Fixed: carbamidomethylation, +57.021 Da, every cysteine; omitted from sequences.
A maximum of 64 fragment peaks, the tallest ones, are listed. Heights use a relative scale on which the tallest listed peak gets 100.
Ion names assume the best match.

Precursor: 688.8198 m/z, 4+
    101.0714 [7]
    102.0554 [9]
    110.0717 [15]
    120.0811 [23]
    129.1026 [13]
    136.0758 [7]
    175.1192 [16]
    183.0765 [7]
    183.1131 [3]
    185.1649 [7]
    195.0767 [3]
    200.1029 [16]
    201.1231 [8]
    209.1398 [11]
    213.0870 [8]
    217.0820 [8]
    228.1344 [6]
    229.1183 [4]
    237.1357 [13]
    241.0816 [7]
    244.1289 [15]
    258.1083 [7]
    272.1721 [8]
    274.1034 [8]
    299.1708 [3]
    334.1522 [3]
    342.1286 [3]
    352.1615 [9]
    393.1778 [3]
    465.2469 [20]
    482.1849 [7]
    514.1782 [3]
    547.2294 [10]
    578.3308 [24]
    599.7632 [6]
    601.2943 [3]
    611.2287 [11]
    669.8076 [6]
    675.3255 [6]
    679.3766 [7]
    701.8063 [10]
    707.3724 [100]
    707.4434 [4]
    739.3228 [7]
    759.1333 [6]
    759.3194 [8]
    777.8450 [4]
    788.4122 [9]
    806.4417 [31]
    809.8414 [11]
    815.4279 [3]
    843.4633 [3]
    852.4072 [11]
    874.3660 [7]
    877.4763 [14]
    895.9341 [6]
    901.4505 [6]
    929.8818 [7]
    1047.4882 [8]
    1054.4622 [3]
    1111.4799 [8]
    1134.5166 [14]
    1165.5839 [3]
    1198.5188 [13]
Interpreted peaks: 175.1192 -> y1; 482.1849 -> y3; 611.2287 -> y4; 739.3228 -> y5; 852.4072 -> y6; 1054.4622 -> y8; 1111.4799 -> y9; 1198.5188 -> y10; 599.7632 -> y10(2+); 701.8063 -> y12(2+); 759.3194 -> y13(2+); 809.8414 -> y14(2+); 874.3660 -> y15(2+); 237.1357 -> b2; 352.1615 -> b3; 465.2469 -> b4; 578.3308 -> b5; 707.3724 -> b6; 806.4417 -> b7; 877.4763 -> b8; 547.2294 -> y4-CH4SO; 675.3255 -> y5-CH4SO; 788.4122 -> y6-CH4SO; 1047.4882 -> y9-CH4SO; 1134.5166 -> y10-CH4SO; 669.8076 -> y12-CH4SO(2+); 777.8450 -> y14-CH4SO(2+); 929.8818 -> y16-NH3(2+); 334.1522 -> b3-H2O; 209.1398 -> a2; 679.3766 -> a6; 200.1029 -> internal-AQ; 201.1231 -> internal-DL-CO; 217.0820 -> internal-TD; 229.1183 -> internal-DL; 258.1083 -> internal-QE; 274.1034 -> internal-TDG; 299.1708 -> internal-VAQ; 101.0714 -> imm. Q; 102.0554 -> imm. E; 110.0717 -> imm. H; 120.0811 -> imm. F
Peptide: HVDLLEVAQETDGFSGSDLKEM[Oxidation]CR
Assignment confidence: 0.99
Competing matches: none in contention
Modified residues: oxidation on M22 | Theoretical neutral mass: 2751.2480 Da | Mass error: +0.8 ppm | Intensity explained: 81% | Backbone bonds with an ion: 19 of 23 | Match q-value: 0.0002 | Protein match: Outer mitochondrial transmembrane helix translocase (ATAD1, Q8NBU5)

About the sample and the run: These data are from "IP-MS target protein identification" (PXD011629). Recorded for this sample: material: SDS-PAGE gel band of immunoprecipitate; treatment: immunoprecipitation with monoclonal antibody; extract: antibody pull-down, in-gel digest. Cleaved with trypsin. Fragmentation method: HCD.